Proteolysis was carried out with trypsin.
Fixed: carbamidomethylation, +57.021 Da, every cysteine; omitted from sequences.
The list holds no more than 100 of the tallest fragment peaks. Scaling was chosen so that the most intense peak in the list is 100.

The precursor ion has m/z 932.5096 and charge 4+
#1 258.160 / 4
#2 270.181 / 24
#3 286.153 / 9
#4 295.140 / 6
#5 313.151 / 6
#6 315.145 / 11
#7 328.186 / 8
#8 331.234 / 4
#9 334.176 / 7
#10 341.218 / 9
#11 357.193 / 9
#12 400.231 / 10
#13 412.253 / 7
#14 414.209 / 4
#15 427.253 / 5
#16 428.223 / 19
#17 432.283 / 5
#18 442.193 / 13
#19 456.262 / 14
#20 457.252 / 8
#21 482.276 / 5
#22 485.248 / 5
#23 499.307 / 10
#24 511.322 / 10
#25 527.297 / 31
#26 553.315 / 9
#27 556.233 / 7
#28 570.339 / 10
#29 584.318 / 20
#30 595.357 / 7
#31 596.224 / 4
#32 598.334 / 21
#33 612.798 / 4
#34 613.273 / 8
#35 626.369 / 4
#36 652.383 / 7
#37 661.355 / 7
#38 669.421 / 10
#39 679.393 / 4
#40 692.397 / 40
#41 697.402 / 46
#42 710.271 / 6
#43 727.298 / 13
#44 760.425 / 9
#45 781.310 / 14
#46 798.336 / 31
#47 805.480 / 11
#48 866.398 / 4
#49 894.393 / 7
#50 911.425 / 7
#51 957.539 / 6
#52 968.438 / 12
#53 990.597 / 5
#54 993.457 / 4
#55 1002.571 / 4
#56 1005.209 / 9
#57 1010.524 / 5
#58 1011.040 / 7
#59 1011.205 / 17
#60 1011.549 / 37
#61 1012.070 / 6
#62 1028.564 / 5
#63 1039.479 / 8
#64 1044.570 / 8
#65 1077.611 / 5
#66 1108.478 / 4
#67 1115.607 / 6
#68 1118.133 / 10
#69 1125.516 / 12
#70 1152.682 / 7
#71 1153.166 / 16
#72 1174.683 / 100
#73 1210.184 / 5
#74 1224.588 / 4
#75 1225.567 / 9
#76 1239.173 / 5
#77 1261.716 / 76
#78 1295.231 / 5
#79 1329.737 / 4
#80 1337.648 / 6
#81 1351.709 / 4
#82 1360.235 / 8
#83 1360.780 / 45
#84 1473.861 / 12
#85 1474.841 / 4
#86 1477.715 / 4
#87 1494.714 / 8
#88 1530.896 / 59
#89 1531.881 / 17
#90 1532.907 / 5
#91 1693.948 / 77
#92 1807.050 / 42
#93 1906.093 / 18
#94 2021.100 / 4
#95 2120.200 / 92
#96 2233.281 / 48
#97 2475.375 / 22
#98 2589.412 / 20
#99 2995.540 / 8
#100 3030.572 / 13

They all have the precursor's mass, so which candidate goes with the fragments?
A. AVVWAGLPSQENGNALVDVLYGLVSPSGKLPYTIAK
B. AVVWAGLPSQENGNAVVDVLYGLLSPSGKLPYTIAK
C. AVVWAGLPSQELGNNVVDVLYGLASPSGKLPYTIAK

(A)

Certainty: 99%
Peak labels:
ion	m/z
y3+	331.234
y4+	432.283
y6+	692.397
y7+	805.480
y9+	990.597
y10+	1077.611
y11+	1174.683
y12+	1261.716
y13+	1360.780
y14+	1473.861
y15+	1530.896
y16+	1693.948
y17+	1807.050
y18+	1906.093
y19+	2021.100
y20+	2120.200
y21+	2233.281
y22++	1152.682
y24+	2475.375
y25+	2589.412
y25++	1295.231
y29+	3030.572
b3+	270.181
b4+	456.262
b5+	527.297
b6+	584.318
b7+	697.402
b15+	1494.714
y19-NH3++	1002.571
b7-H2O+	679.393
b15-NH3+	1477.715
internal VW-CO	258.160
internal VW	286.153
internal PSQ-H2O	295.140
internal PSQ	313.151
internal WAG	315.145
internal LVD	328.186
internal LYG	334.176
internal VWA	357.193
internal LVDV	427.253
internal PSQE	442.193
internal PSQEN	556.233